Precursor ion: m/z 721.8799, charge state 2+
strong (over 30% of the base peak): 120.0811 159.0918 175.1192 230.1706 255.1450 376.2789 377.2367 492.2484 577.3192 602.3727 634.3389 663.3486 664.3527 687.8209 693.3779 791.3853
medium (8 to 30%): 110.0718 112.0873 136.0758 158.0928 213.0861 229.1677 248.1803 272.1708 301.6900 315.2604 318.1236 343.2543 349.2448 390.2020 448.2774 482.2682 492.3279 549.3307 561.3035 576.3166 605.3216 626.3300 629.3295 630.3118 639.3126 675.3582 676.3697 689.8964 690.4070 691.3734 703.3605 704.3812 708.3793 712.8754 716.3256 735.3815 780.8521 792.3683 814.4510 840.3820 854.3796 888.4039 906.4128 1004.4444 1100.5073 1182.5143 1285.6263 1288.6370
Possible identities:
1. [TMT6plex]-IYSDLSSIC[Carbamidomethyl]R | 0.90
PTMs: a TMT 6/10/11-plex tag on the N-terminus and carbamidomethylation on C9 | Theoretical neutral mass: 1441.7438 Da | Error: +1.0 ppm | Intensity explained: 19% | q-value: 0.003 | Source protein: Crispld1 protein (Crispld1, F7EU15) | Location: 437-446 | Measured neutral mass: 1441.745 Da | Stretches of unproven order: Y2-D4, L5-C9
Assignments:
y1: 175.1192
y6: 735.3815
y9: 1100.5073
b1: 343.2543
b4: 708.3793
y1-NH3: 158.0928
y2-NH3: 318.1236
a1: 315.2604
p-H2O++: 712.8754
immonium R-NH3: 112.0873
immonium Y: 136.0758
cleaved tag: 230.1706

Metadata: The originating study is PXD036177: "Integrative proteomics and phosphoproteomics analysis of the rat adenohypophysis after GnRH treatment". Sample from Rattus norvegicus. Digested with trypsin. Measured on Q Exactive HF (HCD).